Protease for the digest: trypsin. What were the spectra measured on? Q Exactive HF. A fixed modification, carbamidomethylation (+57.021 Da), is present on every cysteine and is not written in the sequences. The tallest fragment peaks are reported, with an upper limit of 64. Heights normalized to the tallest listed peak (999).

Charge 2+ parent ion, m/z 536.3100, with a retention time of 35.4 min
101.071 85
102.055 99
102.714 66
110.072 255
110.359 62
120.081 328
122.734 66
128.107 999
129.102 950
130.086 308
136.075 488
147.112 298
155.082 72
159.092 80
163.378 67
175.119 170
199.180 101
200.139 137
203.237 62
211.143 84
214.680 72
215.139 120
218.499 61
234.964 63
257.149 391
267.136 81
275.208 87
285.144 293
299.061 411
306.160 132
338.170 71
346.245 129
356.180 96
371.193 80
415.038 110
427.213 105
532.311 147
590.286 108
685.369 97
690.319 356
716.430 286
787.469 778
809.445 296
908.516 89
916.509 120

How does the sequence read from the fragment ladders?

Precursor m/z = 536.3100, charge = 2+, neutral mass = 1070.605 Da.

y series, C-terminal residue first, counted from water plus a proton (19.018):
y1 147.112: +128.094 = K
y2 275.208: +128.096 = K
y3 346.245: +71.037 = A
y 532.311: +186.066 = tentatively W, or A + D, or E + G, order unknown
y 716.430: +184.119 = tentatively A + L/I, order unknown
y 787.469: +71.039 = A
y 916.509: +129.040 = E
Going from the last y ion to the whole peptide (MH+): 155.10 = L/I with the terminal +42.01

From a start of one proton (1.007), the b ions read from the N-terminal end:
b2 285.144: +284.137 = tentatively F + H, order unknown
b3 356.180: +71.036 = A
b4 427.213: +71.033 = A

Given the precursor mass, the b ion at 427.213 and the y ion at 532.311 break bonds that are 113.10 apart: L/I

Reading, N- to C-terminus: (ac)-LEAAL[gap 186.066]AKK (unresolved stretches are given as masses). L is written for L/I.

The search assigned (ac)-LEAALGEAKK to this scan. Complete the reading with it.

186.066 = GE (calculated 186.064)
Its calculated mass is 1070.597 Da, and the precursor gives 1070.605.

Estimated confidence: good, 85%
Ions assigned:
ion	m/z
immonium E	102.055
a1	128.107
y1-H2O	129.102
y1-NH3	130.086
y1	147.112
int. AK	200.139
a2	257.149
b2-H2O	267.136
y2	275.208
b2	285.144
b3-H2O	338.170
y3	346.245
b3	356.180
int. ALGE	371.193
b4	427.213
y5	532.311
y7	716.430
y8	787.469
y9	916.509